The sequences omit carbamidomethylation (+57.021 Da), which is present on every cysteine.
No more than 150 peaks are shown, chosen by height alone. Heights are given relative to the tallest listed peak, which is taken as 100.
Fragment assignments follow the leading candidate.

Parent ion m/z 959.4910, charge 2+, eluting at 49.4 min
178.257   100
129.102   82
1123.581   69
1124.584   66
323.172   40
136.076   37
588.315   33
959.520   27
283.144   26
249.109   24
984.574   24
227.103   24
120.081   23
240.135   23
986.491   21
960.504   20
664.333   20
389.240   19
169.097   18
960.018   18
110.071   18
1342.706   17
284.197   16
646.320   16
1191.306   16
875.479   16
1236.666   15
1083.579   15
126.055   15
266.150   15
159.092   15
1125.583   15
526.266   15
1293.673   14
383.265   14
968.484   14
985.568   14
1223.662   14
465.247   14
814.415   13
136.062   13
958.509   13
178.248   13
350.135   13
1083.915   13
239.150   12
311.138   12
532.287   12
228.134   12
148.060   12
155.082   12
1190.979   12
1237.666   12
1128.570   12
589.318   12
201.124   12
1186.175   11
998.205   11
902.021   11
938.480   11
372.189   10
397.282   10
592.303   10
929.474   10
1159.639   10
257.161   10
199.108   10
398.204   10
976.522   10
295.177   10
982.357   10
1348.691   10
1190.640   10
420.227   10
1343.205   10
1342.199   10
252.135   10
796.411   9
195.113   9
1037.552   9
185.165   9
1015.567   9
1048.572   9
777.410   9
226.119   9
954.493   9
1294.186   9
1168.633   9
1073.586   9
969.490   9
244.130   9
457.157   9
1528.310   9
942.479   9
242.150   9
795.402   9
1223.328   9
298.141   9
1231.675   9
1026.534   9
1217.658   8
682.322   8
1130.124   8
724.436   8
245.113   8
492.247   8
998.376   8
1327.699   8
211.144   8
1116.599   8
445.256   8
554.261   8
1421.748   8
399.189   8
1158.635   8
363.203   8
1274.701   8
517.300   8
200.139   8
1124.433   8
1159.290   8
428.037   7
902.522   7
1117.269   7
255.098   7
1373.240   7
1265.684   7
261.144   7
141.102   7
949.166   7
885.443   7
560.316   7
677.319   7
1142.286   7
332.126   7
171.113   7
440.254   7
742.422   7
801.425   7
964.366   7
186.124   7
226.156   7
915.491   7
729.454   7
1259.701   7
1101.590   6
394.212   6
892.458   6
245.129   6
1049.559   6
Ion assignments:
148.060,y1 +E
249.109,y2 +T
592.303,y5 +PFV
929.474,y8 +HLS
465.247,y8 2+
1026.534,y9 +P
1123.581,y10 +P
1236.666,y11 +L
311.138,b2 +YF
554.261,b5 +SGV
682.322,b6 +Q
795.402,b7 +L
892.458,b8 +P
283.144,a2
526.266,a5
226.119,int SGV-H2O
244.130,int SGV
372.189,int SGVQ
445.256,int LPPH
532.287,int PPHLS
110.071,immonium H
120.081,immonium F
136.076,immonium Y
1124.584,y10 isotope
1125.583,y10 2nd isotope
1237.666,y11 isotope
Plausible peptides:
1. YFSGVQLPPHLSPFVTE (prob. 99%)
Modifications: none | Molecular formula: C92H132N20O25 | Precursor error: +0.1 ppm | Explained intensity: 23% | Cleavages seen: 9 of 16 | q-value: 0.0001 | Taxon: Homo sapiens | Precursor neutral mass: 1916.967 Da | Stretches of unproven order: Y1-F2, S3-V5, H10-S12, P13-V15

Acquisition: Sample origin: Homo sapiens. The sample: material: cell lysate affinity pull-down; extract: anti-HA pull-down. Enzyme: Glu-C. Run on Orbitrap Fusion Lumos, fragmented with HCD.